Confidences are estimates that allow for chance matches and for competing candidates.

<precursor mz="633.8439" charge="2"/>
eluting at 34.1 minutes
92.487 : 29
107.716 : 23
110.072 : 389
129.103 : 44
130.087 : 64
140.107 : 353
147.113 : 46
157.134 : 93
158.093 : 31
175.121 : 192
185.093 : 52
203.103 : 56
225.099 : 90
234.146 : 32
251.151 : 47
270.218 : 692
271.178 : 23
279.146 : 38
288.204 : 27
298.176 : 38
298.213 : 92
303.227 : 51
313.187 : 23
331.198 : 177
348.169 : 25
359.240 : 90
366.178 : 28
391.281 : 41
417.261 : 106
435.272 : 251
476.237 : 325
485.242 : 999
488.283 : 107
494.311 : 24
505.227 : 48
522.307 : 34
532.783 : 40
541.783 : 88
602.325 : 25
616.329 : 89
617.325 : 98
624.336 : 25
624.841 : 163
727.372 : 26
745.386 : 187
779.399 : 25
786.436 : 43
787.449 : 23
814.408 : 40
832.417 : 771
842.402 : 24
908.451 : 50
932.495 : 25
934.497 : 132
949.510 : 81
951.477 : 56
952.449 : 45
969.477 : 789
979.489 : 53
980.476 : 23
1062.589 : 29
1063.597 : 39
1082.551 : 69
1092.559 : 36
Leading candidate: K[Propionyl]IHSQEEALR
Chance of being right: 85%
Runners-up: nothing close
Error: +0.4 ppm; Explained intensity: 78%; Protein: Pyridoxal kinase (PDXK, O00764); Organism: Homo sapiens; Stretches of unproven order: none
Assignments: 110.07 immonium H; 157.13 a1; 158.09 y1-NH3; 175.12 y1; 225.10 HS internal; 251.15 IH internal; 270.22 a2; 271.18 y2-NH3; 288.20 y2; 298.21 b2; 359.24 y3; 417.26 b3-H2O; 435.27 b3; 476.24 y8-H2O 2+; 485.24 y8 2+; 488.28 y4; 494.31 a4; 522.31 b4; 532.78 y9-H2O 2+; 541.78 y9 2+; 617.33 y5; 624.84 p-H2O 2+; 727.37 y6-H2O; 745.39 y6; 779.40 b6; 814.41 y7-H2O; 832.42 y7; 908.45 b7; 951.48 y8-H2O; 952.45 y8-NH3; 969.48 y8; 979.49 b8; 1082.55 y9; 1092.56 b9

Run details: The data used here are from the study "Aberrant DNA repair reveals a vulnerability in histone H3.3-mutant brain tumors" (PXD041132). Derived from Homo sapiens. Sample details: strain: U2OS; material: cells (histone gel bands from total extract). Enzyme: trypsin. The fragmentation method was HCD, and the measurements were made on Q Exactive HF.